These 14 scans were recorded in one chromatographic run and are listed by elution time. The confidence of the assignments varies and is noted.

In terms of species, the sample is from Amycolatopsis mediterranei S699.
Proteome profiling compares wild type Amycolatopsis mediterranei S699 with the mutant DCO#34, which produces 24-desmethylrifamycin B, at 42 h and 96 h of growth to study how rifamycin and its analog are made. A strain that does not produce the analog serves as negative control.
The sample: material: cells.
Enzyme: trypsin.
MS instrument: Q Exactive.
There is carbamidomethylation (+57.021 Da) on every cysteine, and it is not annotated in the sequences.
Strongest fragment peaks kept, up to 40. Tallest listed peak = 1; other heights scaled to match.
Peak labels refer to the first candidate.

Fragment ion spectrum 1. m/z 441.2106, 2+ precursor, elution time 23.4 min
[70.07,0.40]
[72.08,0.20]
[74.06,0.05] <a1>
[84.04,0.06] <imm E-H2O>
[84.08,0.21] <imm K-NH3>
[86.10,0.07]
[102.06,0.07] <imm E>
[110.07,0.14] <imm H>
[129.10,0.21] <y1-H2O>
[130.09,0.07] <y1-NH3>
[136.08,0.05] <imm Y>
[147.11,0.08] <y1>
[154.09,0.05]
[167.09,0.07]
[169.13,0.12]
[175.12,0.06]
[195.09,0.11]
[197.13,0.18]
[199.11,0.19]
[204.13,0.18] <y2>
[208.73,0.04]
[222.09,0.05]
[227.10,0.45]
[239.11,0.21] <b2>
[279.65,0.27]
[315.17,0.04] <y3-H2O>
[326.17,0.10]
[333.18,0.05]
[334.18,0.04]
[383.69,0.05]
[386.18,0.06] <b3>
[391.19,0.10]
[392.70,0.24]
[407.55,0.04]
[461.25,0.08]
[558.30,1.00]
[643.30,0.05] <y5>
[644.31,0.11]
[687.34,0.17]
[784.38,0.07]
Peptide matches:
- THFYEGK (99%)
Calculated monoisotopic mass: 880.4079 Da
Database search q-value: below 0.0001
Precursor neutral mass: 880.407 Da

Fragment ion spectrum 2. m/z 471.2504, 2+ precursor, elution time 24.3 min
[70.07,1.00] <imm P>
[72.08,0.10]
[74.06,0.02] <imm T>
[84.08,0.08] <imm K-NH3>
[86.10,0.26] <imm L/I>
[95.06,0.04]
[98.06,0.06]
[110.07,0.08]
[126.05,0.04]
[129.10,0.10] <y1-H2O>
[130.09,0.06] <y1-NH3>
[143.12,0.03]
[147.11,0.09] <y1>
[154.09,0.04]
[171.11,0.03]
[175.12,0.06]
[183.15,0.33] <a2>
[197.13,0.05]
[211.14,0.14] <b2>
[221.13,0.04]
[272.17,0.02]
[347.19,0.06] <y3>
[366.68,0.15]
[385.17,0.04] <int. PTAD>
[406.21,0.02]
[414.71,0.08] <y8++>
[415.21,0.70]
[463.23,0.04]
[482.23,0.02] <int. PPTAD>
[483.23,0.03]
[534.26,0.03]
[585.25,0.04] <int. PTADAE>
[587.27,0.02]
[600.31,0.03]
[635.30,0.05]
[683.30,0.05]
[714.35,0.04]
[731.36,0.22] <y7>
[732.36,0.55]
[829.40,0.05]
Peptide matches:
- LPPTADAEK (99%)
Calculated monoisotopic mass: 940.4866 Da
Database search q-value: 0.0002
Precursor neutral mass: 940.486 Da

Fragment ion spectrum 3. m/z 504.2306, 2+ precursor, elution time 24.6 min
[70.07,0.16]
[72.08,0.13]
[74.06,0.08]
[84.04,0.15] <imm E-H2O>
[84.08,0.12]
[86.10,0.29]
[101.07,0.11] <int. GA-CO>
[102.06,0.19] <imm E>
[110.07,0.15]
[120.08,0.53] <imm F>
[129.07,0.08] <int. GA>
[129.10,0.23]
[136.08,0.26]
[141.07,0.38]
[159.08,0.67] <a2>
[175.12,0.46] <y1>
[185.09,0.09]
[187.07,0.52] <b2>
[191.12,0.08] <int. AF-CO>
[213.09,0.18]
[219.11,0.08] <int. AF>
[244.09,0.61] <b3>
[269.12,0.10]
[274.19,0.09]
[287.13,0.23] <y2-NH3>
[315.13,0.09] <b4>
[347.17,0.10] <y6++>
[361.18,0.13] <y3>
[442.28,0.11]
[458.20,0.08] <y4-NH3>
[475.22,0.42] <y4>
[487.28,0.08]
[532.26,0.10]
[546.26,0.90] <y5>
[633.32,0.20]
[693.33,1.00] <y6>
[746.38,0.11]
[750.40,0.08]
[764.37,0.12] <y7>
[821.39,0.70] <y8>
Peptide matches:
- GEGAFANGER (99%)
Calculated monoisotopic mass: 1006.4468 Da
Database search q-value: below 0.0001
Precursor neutral mass: 1006.447 Da

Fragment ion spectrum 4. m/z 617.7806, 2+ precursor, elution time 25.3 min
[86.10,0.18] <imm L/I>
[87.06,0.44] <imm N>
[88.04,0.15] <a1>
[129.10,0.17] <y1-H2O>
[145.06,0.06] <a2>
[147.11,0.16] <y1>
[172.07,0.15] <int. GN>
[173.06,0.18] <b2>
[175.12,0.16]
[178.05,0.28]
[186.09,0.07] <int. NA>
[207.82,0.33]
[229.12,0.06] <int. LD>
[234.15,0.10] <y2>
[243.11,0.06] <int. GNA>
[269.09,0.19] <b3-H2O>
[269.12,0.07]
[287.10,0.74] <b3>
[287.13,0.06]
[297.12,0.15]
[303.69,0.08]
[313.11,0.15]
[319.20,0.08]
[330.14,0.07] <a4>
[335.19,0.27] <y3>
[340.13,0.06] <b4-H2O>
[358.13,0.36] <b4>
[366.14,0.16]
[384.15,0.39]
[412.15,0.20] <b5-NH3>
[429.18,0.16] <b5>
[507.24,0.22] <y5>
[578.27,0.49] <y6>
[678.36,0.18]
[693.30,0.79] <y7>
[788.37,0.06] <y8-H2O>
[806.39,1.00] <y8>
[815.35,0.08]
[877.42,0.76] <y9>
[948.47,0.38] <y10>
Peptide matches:
- DGNAALDAGDTSK (99%)
Calculated monoisotopic mass: 1233.5473 Da
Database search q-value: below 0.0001
Precursor neutral mass: 1233.547 Da

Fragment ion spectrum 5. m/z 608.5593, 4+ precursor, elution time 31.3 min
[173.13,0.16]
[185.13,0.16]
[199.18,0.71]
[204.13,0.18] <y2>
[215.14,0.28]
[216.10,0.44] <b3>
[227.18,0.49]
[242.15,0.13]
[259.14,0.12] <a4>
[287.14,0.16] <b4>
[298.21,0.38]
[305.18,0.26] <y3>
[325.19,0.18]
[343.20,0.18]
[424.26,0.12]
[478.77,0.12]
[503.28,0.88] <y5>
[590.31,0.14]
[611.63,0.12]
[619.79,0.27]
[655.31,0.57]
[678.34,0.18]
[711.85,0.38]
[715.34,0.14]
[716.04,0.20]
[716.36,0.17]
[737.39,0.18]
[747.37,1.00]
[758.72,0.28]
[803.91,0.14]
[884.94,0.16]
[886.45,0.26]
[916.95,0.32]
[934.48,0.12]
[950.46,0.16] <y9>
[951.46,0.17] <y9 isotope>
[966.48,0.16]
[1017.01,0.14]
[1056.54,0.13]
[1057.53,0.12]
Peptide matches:
- SAGALTVGAKDDQPGLGM(ox)KDPTTGK (90%)
Calculated monoisotopic mass: 2430.2061 Da
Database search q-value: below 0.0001
Precursor neutral mass: 2430.208 Da

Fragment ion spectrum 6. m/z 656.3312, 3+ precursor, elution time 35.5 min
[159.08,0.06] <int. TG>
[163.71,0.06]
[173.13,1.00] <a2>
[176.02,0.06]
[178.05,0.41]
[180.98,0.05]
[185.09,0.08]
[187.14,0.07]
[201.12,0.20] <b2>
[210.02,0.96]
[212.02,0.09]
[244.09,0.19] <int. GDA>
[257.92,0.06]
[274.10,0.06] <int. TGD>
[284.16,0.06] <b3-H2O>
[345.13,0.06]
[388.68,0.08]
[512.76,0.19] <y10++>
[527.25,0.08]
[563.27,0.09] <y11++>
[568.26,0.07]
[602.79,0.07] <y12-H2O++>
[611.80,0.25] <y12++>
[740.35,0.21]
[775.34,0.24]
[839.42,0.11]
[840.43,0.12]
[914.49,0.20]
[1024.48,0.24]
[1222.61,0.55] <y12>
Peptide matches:
- SITTGDAVPTPLHDETGAGK (60%)
Precursor neutral mass: 1965.972 Da

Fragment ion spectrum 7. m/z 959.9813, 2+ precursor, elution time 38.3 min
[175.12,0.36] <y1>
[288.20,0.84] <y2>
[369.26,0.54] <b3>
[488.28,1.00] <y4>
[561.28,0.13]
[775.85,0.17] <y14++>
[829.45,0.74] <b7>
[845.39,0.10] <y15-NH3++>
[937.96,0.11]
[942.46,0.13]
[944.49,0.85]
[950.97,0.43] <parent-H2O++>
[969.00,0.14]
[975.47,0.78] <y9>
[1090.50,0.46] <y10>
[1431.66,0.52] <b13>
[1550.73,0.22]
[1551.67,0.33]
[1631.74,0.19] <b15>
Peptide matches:
- LVRPFTDDSTPSDAELR (90%)
Calculated monoisotopic mass: 1917.9432 Da
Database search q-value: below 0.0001
Precursor neutral mass: 1917.948 Da

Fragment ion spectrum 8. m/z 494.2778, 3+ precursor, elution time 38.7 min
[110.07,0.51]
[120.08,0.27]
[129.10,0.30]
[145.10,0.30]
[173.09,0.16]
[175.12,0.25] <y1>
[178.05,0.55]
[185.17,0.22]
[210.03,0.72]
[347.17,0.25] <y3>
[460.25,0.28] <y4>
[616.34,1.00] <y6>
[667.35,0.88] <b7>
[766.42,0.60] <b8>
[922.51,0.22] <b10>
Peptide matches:
- AGVRPGEVVGVLGDR (99%)
Calculated monoisotopic mass: 1479.8158 Da
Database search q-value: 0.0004
Precursor neutral mass: 1479.812 Da

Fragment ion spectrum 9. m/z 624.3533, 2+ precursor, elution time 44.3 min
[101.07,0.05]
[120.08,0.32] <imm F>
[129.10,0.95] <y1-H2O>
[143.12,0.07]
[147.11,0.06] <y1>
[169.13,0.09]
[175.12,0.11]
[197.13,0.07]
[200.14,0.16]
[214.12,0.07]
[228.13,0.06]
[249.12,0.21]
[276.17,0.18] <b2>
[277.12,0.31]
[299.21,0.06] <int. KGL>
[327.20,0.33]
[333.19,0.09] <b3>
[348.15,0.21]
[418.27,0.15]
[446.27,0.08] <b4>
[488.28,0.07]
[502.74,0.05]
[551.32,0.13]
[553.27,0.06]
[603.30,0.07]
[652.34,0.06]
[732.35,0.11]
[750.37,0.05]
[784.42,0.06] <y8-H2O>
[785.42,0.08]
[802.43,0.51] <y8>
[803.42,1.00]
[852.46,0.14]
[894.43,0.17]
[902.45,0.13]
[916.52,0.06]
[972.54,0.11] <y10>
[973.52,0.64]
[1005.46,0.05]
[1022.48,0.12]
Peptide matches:
- FKGLPGTEGTLK (90%)
Calculated monoisotopic mass: 1246.6921 Da
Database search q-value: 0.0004
Precursor neutral mass: 1246.692 Da

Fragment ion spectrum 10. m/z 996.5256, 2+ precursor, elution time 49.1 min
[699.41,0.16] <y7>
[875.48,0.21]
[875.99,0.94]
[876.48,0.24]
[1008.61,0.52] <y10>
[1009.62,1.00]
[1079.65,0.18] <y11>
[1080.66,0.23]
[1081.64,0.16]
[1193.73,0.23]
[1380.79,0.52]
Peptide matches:
- GGEPGSEGELAPLVLSAGPVR (60%)
Precursor neutral mass: 1991.037 Da

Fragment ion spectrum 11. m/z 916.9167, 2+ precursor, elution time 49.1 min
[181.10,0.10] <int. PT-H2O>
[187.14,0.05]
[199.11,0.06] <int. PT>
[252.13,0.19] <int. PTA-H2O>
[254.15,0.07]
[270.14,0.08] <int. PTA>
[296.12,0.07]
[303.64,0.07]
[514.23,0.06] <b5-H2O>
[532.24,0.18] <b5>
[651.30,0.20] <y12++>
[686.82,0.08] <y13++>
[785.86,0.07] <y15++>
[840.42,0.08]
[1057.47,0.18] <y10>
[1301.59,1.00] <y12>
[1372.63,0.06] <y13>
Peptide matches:
- FDPTAPFGGYQESGFGR (90%)
Calculated monoisotopic mass: 1831.8166 Da
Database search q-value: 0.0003
Precursor neutral mass: 1831.819 Da

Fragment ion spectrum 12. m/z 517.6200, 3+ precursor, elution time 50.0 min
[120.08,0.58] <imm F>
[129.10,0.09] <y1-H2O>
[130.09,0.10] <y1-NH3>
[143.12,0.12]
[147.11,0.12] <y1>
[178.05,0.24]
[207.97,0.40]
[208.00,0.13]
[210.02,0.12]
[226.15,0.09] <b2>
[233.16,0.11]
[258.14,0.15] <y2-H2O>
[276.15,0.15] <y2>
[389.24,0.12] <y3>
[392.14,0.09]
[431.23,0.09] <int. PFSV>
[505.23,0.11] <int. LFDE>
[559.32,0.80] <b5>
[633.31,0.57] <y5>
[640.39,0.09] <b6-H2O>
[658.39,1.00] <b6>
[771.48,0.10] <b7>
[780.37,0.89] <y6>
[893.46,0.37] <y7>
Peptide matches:
- KPFSVVLFDEIEK (99%)
Calculated monoisotopic mass: 1549.8392 Da
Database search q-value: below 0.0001
Precursor neutral mass: 1549.838 Da

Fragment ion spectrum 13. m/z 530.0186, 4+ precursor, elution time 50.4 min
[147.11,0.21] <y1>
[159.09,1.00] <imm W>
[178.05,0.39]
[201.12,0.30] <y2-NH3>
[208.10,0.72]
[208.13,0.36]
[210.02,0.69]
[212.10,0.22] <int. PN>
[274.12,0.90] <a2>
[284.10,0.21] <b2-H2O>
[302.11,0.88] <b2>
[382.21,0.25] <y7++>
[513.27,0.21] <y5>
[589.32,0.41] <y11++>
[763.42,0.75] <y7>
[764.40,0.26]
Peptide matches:
- DWWPNQLDLSVLHAHSAK (90%)
Calculated monoisotopic mass: 2116.0490 Da
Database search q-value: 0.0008
Precursor neutral mass: 2116.045 Da

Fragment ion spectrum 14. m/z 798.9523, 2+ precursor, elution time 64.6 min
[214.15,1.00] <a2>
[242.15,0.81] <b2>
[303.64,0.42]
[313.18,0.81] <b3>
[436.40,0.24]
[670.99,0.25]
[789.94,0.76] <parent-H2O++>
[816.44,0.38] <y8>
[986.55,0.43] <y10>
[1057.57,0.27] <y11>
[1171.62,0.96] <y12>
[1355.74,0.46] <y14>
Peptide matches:
- QIAINAGLEGGVVVEK (90%)
Calculated monoisotopic mass: 1595.8883 Da
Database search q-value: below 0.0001
Precursor neutral mass: 1595.890 Da